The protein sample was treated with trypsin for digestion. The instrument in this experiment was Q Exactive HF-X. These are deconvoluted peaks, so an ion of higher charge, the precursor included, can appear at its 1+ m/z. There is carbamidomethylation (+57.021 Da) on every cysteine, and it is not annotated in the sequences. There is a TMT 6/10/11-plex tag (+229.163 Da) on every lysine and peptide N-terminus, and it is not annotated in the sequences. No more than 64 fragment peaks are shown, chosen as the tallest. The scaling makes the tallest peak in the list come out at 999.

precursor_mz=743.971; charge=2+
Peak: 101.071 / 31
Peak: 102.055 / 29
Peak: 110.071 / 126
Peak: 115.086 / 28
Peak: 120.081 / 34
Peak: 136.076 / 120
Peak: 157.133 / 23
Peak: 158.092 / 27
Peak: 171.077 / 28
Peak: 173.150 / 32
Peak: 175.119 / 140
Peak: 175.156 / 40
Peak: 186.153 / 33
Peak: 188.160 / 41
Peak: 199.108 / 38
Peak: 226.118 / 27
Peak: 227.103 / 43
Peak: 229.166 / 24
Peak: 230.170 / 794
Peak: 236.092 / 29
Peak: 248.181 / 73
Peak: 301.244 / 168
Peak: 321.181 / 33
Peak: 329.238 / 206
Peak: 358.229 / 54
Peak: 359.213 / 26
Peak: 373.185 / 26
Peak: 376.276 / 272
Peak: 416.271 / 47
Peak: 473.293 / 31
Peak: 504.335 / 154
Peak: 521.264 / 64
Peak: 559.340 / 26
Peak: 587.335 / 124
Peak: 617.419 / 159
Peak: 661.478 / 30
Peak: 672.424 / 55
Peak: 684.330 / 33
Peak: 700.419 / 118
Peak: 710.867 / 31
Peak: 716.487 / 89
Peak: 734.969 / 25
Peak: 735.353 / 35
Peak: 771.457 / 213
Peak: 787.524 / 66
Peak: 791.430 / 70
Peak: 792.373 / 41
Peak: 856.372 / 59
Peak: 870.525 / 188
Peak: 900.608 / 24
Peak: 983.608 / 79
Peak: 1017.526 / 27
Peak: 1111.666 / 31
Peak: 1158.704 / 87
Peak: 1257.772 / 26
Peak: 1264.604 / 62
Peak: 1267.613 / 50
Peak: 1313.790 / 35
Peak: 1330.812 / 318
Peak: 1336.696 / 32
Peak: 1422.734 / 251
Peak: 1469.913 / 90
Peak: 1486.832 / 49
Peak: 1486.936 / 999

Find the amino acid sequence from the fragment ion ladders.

In neutral form, the 2+ precursor at m/z 743.971 has a mass of 1485.927 Da.

We read the y series from the C-terminus, starting from water plus a proton (19.018):
y1 376.276: +357.258 = K(+229.16)
y2 504.335: +128.059 = Q
y3 617.419: +113.084 = L/I
y4 716.487: +99.068 = V
y5 787.524: +71.037 = A
y6 900.608: +113.084 = L/I
y? 1158.704: +258.096 = tentatively E + E
Last y ion to MH+: 328.23 = V with the terminal +229.16

Here is the b series, read from the N-terminus and starting from a proton (1.007):
b1 329.238: +328.231 = V with the terminal +229.16
b2 416.271: +87.033 = S
b3 473.293: +57.022 = G
b4 587.335: +114.042 = N
b5 700.419: +113.084 = L/I
b6 771.457: +71.038 = A
b7 870.525: +99.068 = V
b8 983.608: +113.083 = L/I
b9 1111.666: +128.058 = Q
Last b -> MH+ - H2O (whole peptide): 357.26 = K(+229.16)

VSGNLAVIQK, calculated mass 1485.928 Da, is the peptide that was matched. Caveat: nothing in these steps tells L from I.

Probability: 99%
Ion assignments:
y1	376.276
y2	504.335
y3	617.419
y4	716.487
y5	787.524
y6	900.608
y9	1158.704
b1	329.238
b2	416.271
b3	473.293
b4	587.335
b5	700.419
b6	771.457
b7	870.525
b8	983.608
b9	1111.666
a1	301.244
a4	559.340
a5	672.424
parent-H2O(2+)	734.969
parent	1486.936
imm. Q	101.071
intact tag	230.170